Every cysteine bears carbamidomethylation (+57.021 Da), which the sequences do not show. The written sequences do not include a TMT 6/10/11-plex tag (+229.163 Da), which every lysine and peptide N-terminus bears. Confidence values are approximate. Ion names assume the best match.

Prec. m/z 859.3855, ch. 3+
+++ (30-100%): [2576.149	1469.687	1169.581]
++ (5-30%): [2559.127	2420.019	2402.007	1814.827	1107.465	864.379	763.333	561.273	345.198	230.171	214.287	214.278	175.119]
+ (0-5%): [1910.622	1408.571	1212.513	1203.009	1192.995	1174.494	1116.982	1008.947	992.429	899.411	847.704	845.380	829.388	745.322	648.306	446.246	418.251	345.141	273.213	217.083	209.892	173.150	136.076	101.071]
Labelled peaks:
imm Q	101.071
y1	175.119
int. TD	217.083
tag ion	230.171
int. DTQ	345.141
b1	345.198
y5 2+	418.251
b2	446.246
b3	561.273
b4	648.306
b5-H2O	745.322
b5	763.333
b6	864.379
b8	1107.465
y8	1169.581
y11	1469.687
precursor	2576.149
Interpretation: DTDSDTQDANDSSCKSSER
Confidence: 0.99
Explained intensity: 72%; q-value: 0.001; Protein: Disks large-associated protein 4 (DLGAP4, Q9Y2H0); Organism: Homo sapiens; Residues the ladder does not order: Q7-D8, A9-D11, S12-C14, K15-E18

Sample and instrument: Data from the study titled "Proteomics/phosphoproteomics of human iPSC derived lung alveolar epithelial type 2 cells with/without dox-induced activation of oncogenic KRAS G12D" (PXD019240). In terms of species, the sample is from Homo sapiens. Conditions of this sample: strain: iPSC line with NKX2-1 GFP and SFTPC tdTomato reporters; material: iPSC-derived alveolar epithelial type 2 cells; genotype: doxycycline-inducible KRAS G12D in AAVS1; extract: whole proteome; tmt mix: doxycycline vs vehicle. Protease: trypsin. Which instrument? Q Exactive HF-X. Fragment m/z values are singly charged equivalents where a charge could be assigned, and as recorded otherwise.